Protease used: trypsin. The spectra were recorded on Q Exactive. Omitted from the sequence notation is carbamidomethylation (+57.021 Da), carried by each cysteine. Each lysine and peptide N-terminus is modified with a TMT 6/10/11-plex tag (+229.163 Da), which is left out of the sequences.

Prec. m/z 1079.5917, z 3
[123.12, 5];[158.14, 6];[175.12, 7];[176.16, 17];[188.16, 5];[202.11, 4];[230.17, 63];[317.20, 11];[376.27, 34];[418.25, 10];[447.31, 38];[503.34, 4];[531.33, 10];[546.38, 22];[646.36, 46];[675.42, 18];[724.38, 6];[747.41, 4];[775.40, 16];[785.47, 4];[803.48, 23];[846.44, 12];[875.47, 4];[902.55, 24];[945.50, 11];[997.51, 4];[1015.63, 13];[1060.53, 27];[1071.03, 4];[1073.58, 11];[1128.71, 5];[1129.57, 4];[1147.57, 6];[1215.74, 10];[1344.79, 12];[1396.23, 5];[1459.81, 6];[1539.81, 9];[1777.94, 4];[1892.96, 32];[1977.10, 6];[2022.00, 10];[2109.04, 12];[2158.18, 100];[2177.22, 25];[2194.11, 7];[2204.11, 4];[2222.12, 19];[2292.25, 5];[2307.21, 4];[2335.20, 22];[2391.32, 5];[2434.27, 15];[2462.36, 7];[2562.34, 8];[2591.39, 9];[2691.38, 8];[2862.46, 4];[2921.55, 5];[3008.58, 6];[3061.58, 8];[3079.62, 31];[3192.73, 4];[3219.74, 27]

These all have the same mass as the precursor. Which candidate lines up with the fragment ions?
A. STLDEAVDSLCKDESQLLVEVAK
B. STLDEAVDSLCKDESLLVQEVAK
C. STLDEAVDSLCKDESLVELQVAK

B, sequence STLDEAVDSLCKDESLLVQEVAK. The matched b and y ions number 29 for A, 35 for B and 29 for C.

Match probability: 99%
Fragment ions: y1 (376.27) | y2 (447.31) | y3 (546.38) | y4 (675.42) | y5 (803.48) | y6 (902.55) | y7 (1015.63) | y8 (1128.71) | y9 (1215.74) | y10 (1344.79) | y11 (1459.81) | y13 (1977.10) | y15 (2177.22) | y16 (2292.25) | y17 (2391.32) | y18 (2462.36) | y19 (2591.39) | b1 (317.20) | b2 (418.25) | b3 (531.33) | b4 (646.36) | b5 (775.40) | b6 (846.44) | b7 (945.50) | b8 (1060.53) | b9 (1147.57) | b12 (1777.94) | b13 (1892.96) | b14 (2022.00) | b15 (2109.04) | b16 (2222.12) | b17 (2335.20) | b18 (2434.27) | b19 (2562.34) | b20 (2691.38) | y5-H2O (785.47) | b16-H2O (2204.11) | a3 (503.34) | a5 (747.41) | a17 (2307.21) | parent-H2O+++ (1073.58) | tag ion (230.17)